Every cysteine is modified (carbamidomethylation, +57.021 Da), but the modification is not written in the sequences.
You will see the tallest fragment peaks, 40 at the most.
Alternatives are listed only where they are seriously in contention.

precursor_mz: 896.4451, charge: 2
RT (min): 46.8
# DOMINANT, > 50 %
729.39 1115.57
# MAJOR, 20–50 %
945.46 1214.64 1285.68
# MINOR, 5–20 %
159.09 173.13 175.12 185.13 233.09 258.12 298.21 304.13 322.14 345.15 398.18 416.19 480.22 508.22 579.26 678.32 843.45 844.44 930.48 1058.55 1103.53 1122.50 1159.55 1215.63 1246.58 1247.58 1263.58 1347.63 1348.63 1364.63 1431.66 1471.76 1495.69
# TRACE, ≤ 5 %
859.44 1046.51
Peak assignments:
- 175.12: y1
- 843.45: y8
- 930.48: y9
- 1159.55: y12
- 1246.58: y13
- 1347.63: y14
- 185.13: b2
- 298.21: b3
- 1247.58: y13 M+1
- 1348.63: y14 M+1
Match: IAIM[Oxidation]TSGGDSPGMNAVVR
Chance of being right: 90%
Competing matches: none found
Calculated monoisotopic mass: 1790.8655 Da | Error: +5.7 ppm | Intensity explained: 20% | Cleavages seen: 8 of 17 | Taxon: Sordaria macrospora

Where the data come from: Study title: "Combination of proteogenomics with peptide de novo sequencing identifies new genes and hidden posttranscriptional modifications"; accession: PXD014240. This one is from Sordaria macrospora. The protease used was trypsin.